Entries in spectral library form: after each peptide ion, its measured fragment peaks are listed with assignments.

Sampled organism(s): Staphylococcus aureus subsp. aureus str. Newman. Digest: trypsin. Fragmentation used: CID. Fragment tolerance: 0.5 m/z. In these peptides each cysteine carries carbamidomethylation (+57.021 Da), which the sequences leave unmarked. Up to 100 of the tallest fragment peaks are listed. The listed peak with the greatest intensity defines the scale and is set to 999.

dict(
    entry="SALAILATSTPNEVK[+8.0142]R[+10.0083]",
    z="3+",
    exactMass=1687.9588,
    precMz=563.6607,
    ions={249.1: 79, 272.2: (55, "b3"), 277.1: 49, 325.3: 42, 341.9: 94, 343.2: (111, "b4"), 405.2: 42, 413.5: 67, 431.3: (84, "y7 2+"), 438.1: 59, 441.9: 47, 447.1: 49, 448.1: 40, 449.4: 60, 456.4: (132, "b5"), 460.9: 53, 466.5: 46, 468.4: 45, 469.8: 61, 471.2: 142, 474.6: 150, 481.1: 40, 489.6: 85, 494.2: 40, 495.2: 42, 498.7: 41, 503.4: 83, 505.2: 56, 510.9: 263, 513.0: 43, 514.3: 49, 516.4: 43, 518.5: 49, 519.4: 54, 525.3: (236, "y9 2+"), 527.4: 64, 532.3: 64, 534.2: 65, 535.3: 81, 537.6: 39, 541.1: 75, 542.1: 97, 542.9: 53, 545.4: 232, 546.4: 136, 548.5: 45, 550.2: 59, 551.6: 508, 552.4: 58, 554.5: 311, 575.2: 43, 597.4: 45, 608.3: 169, 611.3: 61, 617.2: (667, "y11 2+"), 617.9: 40, 635.5: 58, 640.4: (66, "b7"), 641.5: 106, 642.4: 76, 651.4: 56, 656.3: 67, 658.2: 41, 659.1: 43, 662.5: 42, 665.1: 50, 673.8: (677, "y12 2+"), 678.0: 61, 682.4: 149, 683.7: 166, 684.6: 53, 690.5: 145, 691.4: 66, 692.6: 39, 697.1: 202, 698.1: 182, 699.3: 170, 700.0: 142, 701.2: 51, 705.2: 133, 706.2: 434, 707.0: 240, 709.4: (911, "y13 2+"), 712.6: 59, 714.7: 64, 721.7: 49, 722.7: 71, 741.6: (51, "b8"), 756.0: 57, 759.3: 61, 760.5: 67, 762.1: 61, 763.2: 111, 765.9: (999, "y14 2+"), 771.7: 46, 788.0: 49, 824.5: 65, 841.6: 48, 842.4: 66, 865.6: 47}
)
Conf.: very strong, 99%

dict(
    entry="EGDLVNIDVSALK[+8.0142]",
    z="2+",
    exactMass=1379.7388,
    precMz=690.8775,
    ions={268.2: (28, "y2"), 284.1: (38, "b3-H2O"), 302.1: (39, "b3"), 368.2: 25, 369.2: 104, 370.2: 31, 387.3: (30, "a4"), 397.2: (133, "b4-H2O"), 415.3: 31, 426.3: (140, "y4"), 450.1: 30, 468.3: 126, 469.3: 72, 486.4: 43, 489.4: 24, 496.2: (209, "b5-H2O"), 497.3: (64, "b5-H2O 13C"), 514.2: (127, "b5"), 515.4: 36, 525.3: (65, "y5"), 540.7: 39, 544.4: 28, 563.7: 24, 574.5: 29, 583.2: 41, 590.2: 29, 607.9: 28, 610.3: (67, "b6-H2O"), 611.3: 52, 628.3: (37, "b6"), 634.9: 26, 640.3: (424, "y6"), 641.5: 107, 646.5: 45, 647.5: 26, 648.5: 30, 656.2: 69, 657.2: 24, 663.2: 44, 665.1: 61, 666.3: 59, 668.3: 47, 673.4: 180, 674.3: 24, 675.8: 30, 676.6: 37, 678.2: 45, 682.2: (111, "p-H2O 2+"), 705.8: 30, 723.5: (179, "b7-H2O"), 724.5: (108, "b7-H2O 13C"), 730.5: 37, 735.8: 36, 737.4: 36, 741.4: (24, "b7"), 748.2: 28, 753.5: (193, "y7"), 754.6: (106, "y7 13C"), 759.4: 31, 764.2: 23, 772.8: 45, 773.7: 31, 777.9: 33, 787.9: 25, 794.6: 28, 797.1: 117, 807.2: 33, 808.4: 58, 815.4: 39, 820.6: 32, 824.1: 25, 825.6: 38, 833.7: 27, 838.5: 46, 839.4: 45, 850.6: 35, 851.6: 51, 856.2: 38, 857.2: 30, 867.5: (999, "y8"), 868.5: (367, "y8 13C"), 869.6: 38, 884.5: 25, 898.8: 42, 905.6: 24, 921.4: 74, 922.8: 63, 923.5: 24, 925.7: 27, 930.4: 30, 937.2: 30, 942.6: 38, 955.2: 39, 956.3: 25, 966.6: (283, "y9"), 967.7: (171, "y9 13C"), 1024.5: (25, "b10-H2O"), 1103.7: 27, 1209.9: 24, 1226.5: (31, "b12")}
)
Conf.: very strong, 99%

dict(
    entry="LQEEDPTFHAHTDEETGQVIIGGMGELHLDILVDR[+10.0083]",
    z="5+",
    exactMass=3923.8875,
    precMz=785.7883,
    ions={501.2: 38, 550.1: 53, 552.3: 31, 588.0: 32, 615.0: 57, 617.7: 45, 632.5: 33, 645.4: 57, 646.0: 46, 652.5: 42, 655.5: 53, 658.5: 32, 671.8: 31, 672.5: 57, 680.3: 39, 682.8: 32, 686.6: 46, 689.6: (104, "b18 3+"), 690.7: 49, 705.2: 37, 710.7: 134, 713.4: 77, 717.7: 41, 722.7: (408, "b19 3+"), 739.7: (352, "y13 2+"), 740.8: 62, 741.8: 42, 742.7: 32, 750.6: 98, 751.5: 39, 754.4: 62, 758.5: 51, 760.4: (245, "b20 3+"), 761.3: 37, 768.2: (999, "y14 2+"), 769.1: 372, 769.9: 32, 773.9: 43, 797.7: 36, 808.3: 47, 816.8: 44, 817.6: 51, 824.7: (632, "y15 2+"), 825.6: 170, 834.1: 66, 835.7: 43, 836.4: 37, 842.2: 54, 843.6: 44, 846.0: 44, 847.7: 54, 854.9: 71, 871.8: 49, 872.5: 43, 880.3: 45, 881.3: (287, "y16 2+ or b15-H2O 2+"), 882.1: 122, 883.1: 75, 897.4: 38, 898.4: 42, 900.2: 43, 905.7: 42, 907.9: 33, 909.5: 36, 912.7: 59, 917.8: 40, 921.2: 31, 928.4: 47, 930.9: (124, "y17 2+"), 931.8: 33, 936.4: 45, 945.4: 32, 946.2: 64, 963.7: 38, 965.7: 55, 969.4: 31, 970.3: 49, 979.8: 45, 994.3: 35, 997.5: 31, 1032.1: 44, 1033.8: (442, "b18 2+"), 1034.6: 180, 1041.2: 92, 1044.9: 39, 1048.5: 44, 1049.5: 38, 1052.9: 32, 1061.9: 42, 1067.9: 34, 1072.1: 36, 1074.5: 37, 1083.3: (461, "b19 2+"), 1084.1: 157, 1090.3: 39, 1139.4: (101, "b20 2+"), 1140.3: 298, 1141.0: 33, 1168.6: (44, "b10"), 1253.6: 39}
)
Conf.: very strong, 99%

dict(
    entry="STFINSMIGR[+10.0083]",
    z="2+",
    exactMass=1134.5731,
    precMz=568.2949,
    ions={189.0: (49, "b2"), 229.1: 48, 242.1: (120, "y2"), 261.2: 45, 318.1: (248, "b3-H2O"), 336.1: (134, "b3"), 342.3: 43, 354.3: 61, 355.3: (166, "y3"), 375.1: 57, 397.5: 73, 412.6: 55, 413.3: 40, 421.2: (111, "a4"), 431.2: (53, "b4-H2O"), 438.3: 38, 439.7: 39, 449.2: (151, "b4"), 453.4: 37, 454.3: 118, 455.2: 36, 465.1: 59, 465.9: 74, 466.9: 36, 474.2: (538, "y8 2+"), 475.4: 113, 483.6: 82, 486.3: (121, "y4"), 489.4: 162, 494.7: 53, 496.2: 76, 517.7: 56, 518.3: 37, 519.7: 51, 524.7: 61, 532.5: 36, 536.7: 41, 537.4: 73, 539.5: 41, 540.4: 75, 541.7: 80, 545.5: 70, 546.4: 74, 547.5: 37, 550.4: 381, 553.4: 104, 555.9: 57, 556.9: 35, 559.2: (999, "p-H2O 2+"), 573.4: (64, "y5"), 596.6: 42, 597.4: 119, 598.4: 51, 604.1: 37, 619.4: 40, 625.4: 39, 650.4: (72, "b6"), 653.2: 47, 668.4: 125, 669.4: 86, 670.4: 52, 685.5: 102, 686.4: 96, 687.4: (764, "y6"), 705.1: 38, 706.2: 40, 707.5: 81, 709.6: 62, 710.4: 37, 711.6: 47, 712.3: 42, 716.3: 52, 718.5: 45, 725.5: 468, 726.5: 123, 731.6: 47, 737.6: 42, 738.5: 55, 745.1: 37, 749.4: 50, 763.4: (46, "b7-H2O"), 774.6: 47, 781.5: (42, "b7"), 794.5: 213, 795.7: 35, 799.5: 38, 800.5: (429, "y7"), 824.5: 42, 841.4: 39, 858.6: 52, 859.4: 43, 876.5: (56, "b8-H2O"), 877.5: 46, 878.5: 117, 879.6: 70, 894.3: (104, "b8"), 907.6: 47, 934.5: (44, "b9-NH3"), 947.6: (304, "y8"), 977.6: 43}
)
Conf.: very strong, 99%

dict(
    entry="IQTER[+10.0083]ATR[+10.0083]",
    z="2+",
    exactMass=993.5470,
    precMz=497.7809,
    ions={185.1: 20, 207.9: 21, 211.1: 17, 225.1: 64, 241.2: 15, 242.1: (239, "b2"), 258.1: 19, 311.5: 14, 339.3: 13, 343.3: 20, 357.2: (79, "y3"), 368.3: 18, 369.3: 20, 371.2: 71, 380.3: 20, 382.5: 20, 383.4: 13, 386.3: 14, 410.6: 20, 414.4: 20, 415.8: 13, 423.6: 23, 424.6: 72, 429.4: 21, 430.4: 12, 431.5: 22, 432.3: (97, "y7-H2O 2+"), 433.7: 25, 437.5: 12, 438.4: 13, 440.5: 42, 441.3: (140, "y7 2+"), 443.5: 21, 446.5: 12, 447.6: 13, 448.7: 40, 449.9: 13, 451.2: 23, 452.4: 52, 453.4: 38, 454.4: 40, 457.5: 26, 458.6: 20, 459.5: 53, 460.4: 13, 461.2: 32, 462.3: 40, 463.3: 27, 465.4: 15, 466.6: 60, 467.6: 57, 468.3: 91, 469.4: 20, 470.3: 57, 471.2: 31, 472.5: 131, 473.5: 34, 474.5: 15, 475.5: 66, 476.7: 50, 477.3: 23, 478.2: 18, 479.4: 192, 480.3: 216, 481.4: 46, 482.5: 83, 485.5: 93, 486.2: 75, 487.5: 24, 488.6: (515, "p-H2O 2+"), 489.3: 189, 491.2: 24, 523.4: (44, "y4"), 579.7: 40, 588.1: 29, 601.1: 22, 607.7: 16, 608.5: 15, 609.4: 14, 616.5: 18, 621.1: 21, 624.4: 229, 625.6: 37, 630.1: 143, 637.4: 17, 638.4: (134, "b5"), 660.6: 17, 671.8: 15, 672.7: 13, 680.7: 19, 681.5: 15, 688.2: 15, 689.3: 17, 695.2: 19, 735.4: (57, "y6-H2O"), 752.4: 80, 753.5: (999, "y6"), 848.6: 36, 864.6: (41, "y7-NH3"), 881.6: (31, "y7")}
)
Conf.: very strong, 98%